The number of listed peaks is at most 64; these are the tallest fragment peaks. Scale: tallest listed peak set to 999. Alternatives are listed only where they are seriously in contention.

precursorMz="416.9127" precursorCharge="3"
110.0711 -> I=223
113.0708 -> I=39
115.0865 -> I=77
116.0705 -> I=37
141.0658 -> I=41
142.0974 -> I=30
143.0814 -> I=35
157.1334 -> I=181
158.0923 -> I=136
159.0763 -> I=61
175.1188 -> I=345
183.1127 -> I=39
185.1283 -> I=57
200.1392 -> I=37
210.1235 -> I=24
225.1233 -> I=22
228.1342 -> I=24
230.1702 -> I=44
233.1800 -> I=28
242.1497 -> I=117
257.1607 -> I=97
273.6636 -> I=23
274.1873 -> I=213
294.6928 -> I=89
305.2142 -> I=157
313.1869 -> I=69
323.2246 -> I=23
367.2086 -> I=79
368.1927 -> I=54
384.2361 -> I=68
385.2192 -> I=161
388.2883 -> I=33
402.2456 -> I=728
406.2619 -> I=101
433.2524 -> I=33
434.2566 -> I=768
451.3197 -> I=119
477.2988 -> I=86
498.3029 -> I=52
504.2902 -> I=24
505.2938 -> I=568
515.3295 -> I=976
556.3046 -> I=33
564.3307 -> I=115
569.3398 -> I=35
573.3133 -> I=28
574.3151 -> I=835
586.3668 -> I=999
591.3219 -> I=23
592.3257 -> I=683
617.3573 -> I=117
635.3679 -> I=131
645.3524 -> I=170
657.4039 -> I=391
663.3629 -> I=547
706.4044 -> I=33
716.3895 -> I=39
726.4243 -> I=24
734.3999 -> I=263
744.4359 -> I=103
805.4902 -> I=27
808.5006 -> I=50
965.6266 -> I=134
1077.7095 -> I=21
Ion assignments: y1 (175.12), y2 (274.19), y3 (402.25), y4 (515.33), y5 (586.37), y6 (657.40), y7 (744.44), b1 (434.26), b2 (505.29), b3 (592.33), b4 (663.36), b5 (734.40), y1-NH3 (158.09), y2-NH3 (257.16), y3-H2O (384.24), y3-NH3 (385.22), y4-NH3 (498.30), y5-NH3 (569.34), y7-H2O (726.42), b3-H2O (574.32), b4-H2O (645.35), b5-H2O (716.39), a1 (406.26), a2 (477.30), a3 (564.33), a4 (635.37), a5 (706.40), internal AA-CO (115.09), internal AS-H2O (141.07), internal AA (143.08), internal AL-CO (157.13), internal AS (159.08), internal AL (185.13), internal QV-CO (200.14), internal QV (228.13), internal LQ (242.15), internal ALQ (313.19), cleaved tag (305.21)
Possible sequences:
1. (tmtpro)-EASAALQVR	0.99
Error: +0.3 ppm
Intensity explained: 87%
Backbone bonds with an ion: 8 of 8
Protein: Caskin-1 (Caskin1, Q8VHK2)
Precursor neutral mass: 1247.716 Da

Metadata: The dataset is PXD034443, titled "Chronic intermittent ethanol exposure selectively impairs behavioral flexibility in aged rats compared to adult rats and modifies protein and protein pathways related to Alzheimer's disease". Taxonomy: Rattus norvegicus. Recorded for this sample: material: hippocampus; time: aged (70 weeks old at start); tmt mix: ethanol gavage and water gavage rats; fraction: 20. The peptides result from digestion with trypsin. MS instrument: Q Exactive HF.